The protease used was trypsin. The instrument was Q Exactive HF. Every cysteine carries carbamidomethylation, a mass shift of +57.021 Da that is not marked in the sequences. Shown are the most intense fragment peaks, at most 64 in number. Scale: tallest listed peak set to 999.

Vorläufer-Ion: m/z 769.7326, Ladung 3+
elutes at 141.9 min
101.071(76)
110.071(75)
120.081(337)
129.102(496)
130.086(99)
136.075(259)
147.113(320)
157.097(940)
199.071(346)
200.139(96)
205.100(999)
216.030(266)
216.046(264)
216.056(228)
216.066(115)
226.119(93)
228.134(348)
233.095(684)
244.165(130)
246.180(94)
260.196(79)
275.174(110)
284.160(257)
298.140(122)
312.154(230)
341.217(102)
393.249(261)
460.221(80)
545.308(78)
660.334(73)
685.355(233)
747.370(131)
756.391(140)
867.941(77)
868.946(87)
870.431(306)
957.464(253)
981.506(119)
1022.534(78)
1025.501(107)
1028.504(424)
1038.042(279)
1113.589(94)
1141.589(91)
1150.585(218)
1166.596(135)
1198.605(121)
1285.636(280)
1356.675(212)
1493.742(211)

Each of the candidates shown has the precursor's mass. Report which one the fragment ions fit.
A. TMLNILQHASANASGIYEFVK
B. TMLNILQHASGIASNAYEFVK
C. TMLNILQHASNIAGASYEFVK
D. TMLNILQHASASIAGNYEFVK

Best fit: B

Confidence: 99%
Fragment annotation: imm Q (101.071); imm H (110.071); imm F (120.081); y1-H2O (129.102); y1-NH3 (130.086); imm Y (136.075); y1 (147.113); int. LN-CO (200.139); a2 (205.100); int. LN (228.134); b2 (233.095); y2 (246.180); int. LNI (341.217); y3 (393.249); b4 (460.221); y5 (685.355); y14^2 (747.370); y6 (756.391); y16^2 (867.941); y7 (870.431); y8 (957.464); y18^2 (981.506); b9 (1022.534); y9 (1028.504); y19^2 (1038.042); y10 (1141.589); b11 (1166.596); y11 (1198.605); y12 (1285.636); y13 (1356.675); y14 (1493.742)